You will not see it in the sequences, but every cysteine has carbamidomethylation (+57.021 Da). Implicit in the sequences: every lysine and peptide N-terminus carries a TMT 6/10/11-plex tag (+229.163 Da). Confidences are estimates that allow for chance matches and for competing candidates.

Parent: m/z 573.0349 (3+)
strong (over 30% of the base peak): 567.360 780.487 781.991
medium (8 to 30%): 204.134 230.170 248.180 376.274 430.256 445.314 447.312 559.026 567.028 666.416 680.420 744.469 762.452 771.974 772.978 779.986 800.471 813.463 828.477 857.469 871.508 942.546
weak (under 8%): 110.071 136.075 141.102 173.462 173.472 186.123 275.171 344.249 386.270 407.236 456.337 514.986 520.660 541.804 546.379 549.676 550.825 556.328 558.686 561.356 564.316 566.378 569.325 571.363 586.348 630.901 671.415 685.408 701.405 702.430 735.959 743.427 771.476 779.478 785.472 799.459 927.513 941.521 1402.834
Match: RAELEGVKK
Assignment confidence: 60%
Other possibilities: RAEIEGVKK (confidence 35%)
The sequence fits with Ile and with Leu.
Neutral mass: 1716.083 Da
Interpreted peaks for the first candidate:
ion	m/z
intact tag	230.170
y1	376.274
b1	386.270
y4++	445.314
y6++	566.378
precursor-H2O+++	567.028
precursor-NH3+++	567.360
b3-NH3	569.325
b3	586.348
y7++	630.901
y8++	666.416
b8++	671.415
b5	828.477

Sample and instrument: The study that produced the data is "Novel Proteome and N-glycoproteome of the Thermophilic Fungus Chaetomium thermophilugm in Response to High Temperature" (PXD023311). This sample is of Thermochaetoides thermophila origin. Experimental condition: strain: CGMCC 3.17990; material: mycelium; medium: CCM medium; time: 3 days growth; temperature: 30, 50 and 55 °C mixed in one TMT set; fraction: 11. Proteolysis: trypsin. Fragmentation was carried out by HCD, with Q Exactive Plus as the instrument.